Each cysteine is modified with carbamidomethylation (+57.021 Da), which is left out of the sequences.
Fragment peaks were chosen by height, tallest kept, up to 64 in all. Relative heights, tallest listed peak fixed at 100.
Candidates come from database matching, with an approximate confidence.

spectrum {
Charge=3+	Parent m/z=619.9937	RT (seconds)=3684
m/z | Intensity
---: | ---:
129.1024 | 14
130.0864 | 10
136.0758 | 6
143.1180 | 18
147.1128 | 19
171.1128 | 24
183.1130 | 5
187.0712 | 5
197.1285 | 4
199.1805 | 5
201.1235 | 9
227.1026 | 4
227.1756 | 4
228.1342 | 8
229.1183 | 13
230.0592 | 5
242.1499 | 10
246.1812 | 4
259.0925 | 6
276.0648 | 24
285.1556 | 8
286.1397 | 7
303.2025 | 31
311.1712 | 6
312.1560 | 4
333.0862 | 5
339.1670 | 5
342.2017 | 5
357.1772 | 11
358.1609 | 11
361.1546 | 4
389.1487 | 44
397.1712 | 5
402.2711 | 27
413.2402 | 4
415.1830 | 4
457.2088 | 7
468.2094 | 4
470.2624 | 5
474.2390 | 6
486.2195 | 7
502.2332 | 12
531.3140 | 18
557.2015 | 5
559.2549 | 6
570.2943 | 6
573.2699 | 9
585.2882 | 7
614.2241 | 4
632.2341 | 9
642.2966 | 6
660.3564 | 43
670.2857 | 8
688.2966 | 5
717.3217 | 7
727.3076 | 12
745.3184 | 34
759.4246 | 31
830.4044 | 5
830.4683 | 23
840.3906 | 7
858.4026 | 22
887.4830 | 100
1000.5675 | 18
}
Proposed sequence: CDLIADGIIGAVEEVGVK
Reliability: 99%
Modifications: only the fixed ones
Elemental formula: C80H136N20O28S
Monoisotopic mass: 1856.9554 Da
Precursor error: +2.1 ppm
Intensity explained: 85%
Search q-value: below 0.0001
Taxon: Aliivibrio salmonicida
Observed mass: 1856.959 Da
Fragment matches:
129.1024  y1-H2O
130.0864  y1-NH3
143.1180  internal-GI-CO
147.1128  y1
171.1128  internal-GI
187.0712  internal-AD
199.1805  internal-LI-CO
201.1235  internal-DL-CO
227.1756  internal-LI
228.1342  internal-GAV
229.1183  internal-DL
242.1499  internal-IGA
246.1812  y2
259.0925  internal-EE
276.0648  b2
286.1397  internal-DGI
303.2025  y3
342.2017  internal-DLI
357.1772  internal-IADG
358.1609  internal-VEE
361.1546  a3
389.1487  b3
402.2711  y4
413.2402  internal-DLIA
415.1830  internal-EEVG
474.2390  a4
502.2332  b4
531.3140  y5
573.2699  b5
660.3564  y6
670.2857  b6-H2O
688.2966  b6
717.3217  a7
727.3076  b7-H2O
745.3184  b7
759.4246  y7
830.4044  a8
830.4683  y8
840.3906  b8-H2O
858.4026  b8
887.4830  y9
1000.5675  y10

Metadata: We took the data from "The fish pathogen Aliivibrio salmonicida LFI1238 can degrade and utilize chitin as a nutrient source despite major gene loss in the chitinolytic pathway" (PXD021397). The biological material was derived from Aliivibrio salmonicida LFI1238. The sample: strain: LFI1238; medium: minimal medium with 1% beta-chitin as sole carbon source; time: mid-exponential phase. Digest: trypsin. Tandem mass spectra were obtained on Q Exactive by means of HCD fragmentation.